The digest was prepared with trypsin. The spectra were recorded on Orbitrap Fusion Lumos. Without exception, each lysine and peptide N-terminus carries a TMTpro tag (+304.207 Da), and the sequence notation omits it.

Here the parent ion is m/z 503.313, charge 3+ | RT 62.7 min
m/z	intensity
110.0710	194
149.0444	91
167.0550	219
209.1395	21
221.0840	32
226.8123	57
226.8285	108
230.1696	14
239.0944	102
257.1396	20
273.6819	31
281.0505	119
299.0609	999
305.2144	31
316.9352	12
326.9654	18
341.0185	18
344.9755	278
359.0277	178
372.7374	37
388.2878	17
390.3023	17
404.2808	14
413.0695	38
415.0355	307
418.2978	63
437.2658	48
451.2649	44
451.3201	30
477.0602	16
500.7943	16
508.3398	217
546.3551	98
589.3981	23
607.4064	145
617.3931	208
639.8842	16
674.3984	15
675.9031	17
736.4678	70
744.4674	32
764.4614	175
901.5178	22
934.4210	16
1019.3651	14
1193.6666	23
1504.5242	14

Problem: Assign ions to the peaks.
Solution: Imm-H = 110.0710, cleaved tag = 305.2144, y4++ = 372.7374, a1+ = 390.3023, b1+ = 418.2978, b5++ = 451.2649, y1+ = 451.3201, b6++ = 500.7943, y2+ = 508.3398, b2+ = 546.3551, a3+ = 589.3981, y3+ = 607.4064, b3+ = 617.3931, a4+ = 736.4678, y4+ = 744.4674, b4+ = 764.4614, b5+ = 901.5178

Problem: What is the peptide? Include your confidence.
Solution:
1) LQAFHVGK [secure, 99%]